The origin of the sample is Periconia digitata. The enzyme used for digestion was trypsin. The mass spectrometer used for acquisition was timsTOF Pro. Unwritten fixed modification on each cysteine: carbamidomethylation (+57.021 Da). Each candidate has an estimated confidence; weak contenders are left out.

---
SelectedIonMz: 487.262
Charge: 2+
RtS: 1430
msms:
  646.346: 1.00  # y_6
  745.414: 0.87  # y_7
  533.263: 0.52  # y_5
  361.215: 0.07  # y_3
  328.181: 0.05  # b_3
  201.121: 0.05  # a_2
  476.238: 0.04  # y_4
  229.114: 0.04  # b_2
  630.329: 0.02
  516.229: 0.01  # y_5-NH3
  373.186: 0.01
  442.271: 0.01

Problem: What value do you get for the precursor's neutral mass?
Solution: Computed: 972.509 Da. Method: (m/z − 1.00728) × 2.

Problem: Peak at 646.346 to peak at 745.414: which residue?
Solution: Delta = 99.068; match: valine (V) (residue mass 99.068).

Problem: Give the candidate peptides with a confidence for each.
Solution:
#1 DIVLGDSVR (prob. 99%)

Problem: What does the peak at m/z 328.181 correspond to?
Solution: Assignment for m/z 328.181: b_3, i.e. the first 3 residues (DIV), charge 1+.

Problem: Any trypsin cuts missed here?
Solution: No missed sites.